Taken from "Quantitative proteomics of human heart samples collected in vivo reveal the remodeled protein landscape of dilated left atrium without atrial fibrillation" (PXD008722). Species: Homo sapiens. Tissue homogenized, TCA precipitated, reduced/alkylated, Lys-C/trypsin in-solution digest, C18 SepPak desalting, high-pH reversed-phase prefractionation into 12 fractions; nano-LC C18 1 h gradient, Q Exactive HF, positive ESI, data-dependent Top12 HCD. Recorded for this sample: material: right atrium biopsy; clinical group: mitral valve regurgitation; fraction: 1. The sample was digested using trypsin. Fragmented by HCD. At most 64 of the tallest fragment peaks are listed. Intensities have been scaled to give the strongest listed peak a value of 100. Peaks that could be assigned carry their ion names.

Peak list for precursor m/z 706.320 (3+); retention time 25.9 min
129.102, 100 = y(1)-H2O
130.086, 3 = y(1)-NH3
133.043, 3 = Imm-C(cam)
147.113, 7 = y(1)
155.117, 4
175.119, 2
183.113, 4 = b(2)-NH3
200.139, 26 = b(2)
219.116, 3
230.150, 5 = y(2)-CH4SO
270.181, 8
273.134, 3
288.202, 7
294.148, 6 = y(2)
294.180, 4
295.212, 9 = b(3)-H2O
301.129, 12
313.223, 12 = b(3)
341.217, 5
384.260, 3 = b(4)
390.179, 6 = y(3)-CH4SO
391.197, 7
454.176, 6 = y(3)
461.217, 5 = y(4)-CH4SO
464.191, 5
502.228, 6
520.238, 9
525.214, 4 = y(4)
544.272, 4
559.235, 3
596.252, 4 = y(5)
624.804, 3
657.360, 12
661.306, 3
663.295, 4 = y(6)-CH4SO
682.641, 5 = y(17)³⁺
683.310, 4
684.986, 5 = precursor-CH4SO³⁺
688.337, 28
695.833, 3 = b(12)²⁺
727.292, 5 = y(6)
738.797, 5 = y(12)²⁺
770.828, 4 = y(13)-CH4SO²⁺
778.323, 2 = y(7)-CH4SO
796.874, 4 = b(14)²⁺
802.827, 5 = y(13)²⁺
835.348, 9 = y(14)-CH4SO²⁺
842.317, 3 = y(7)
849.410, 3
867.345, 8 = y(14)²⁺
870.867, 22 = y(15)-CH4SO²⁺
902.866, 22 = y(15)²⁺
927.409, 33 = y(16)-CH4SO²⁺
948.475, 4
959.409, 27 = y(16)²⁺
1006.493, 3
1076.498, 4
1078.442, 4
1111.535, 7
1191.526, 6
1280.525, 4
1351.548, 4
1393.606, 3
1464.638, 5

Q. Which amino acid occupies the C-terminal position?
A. Lysine [K].

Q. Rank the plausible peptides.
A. AKLAEQAERYDDMAAC[+57.0215]M[+15.9949]K (confidence 0.99)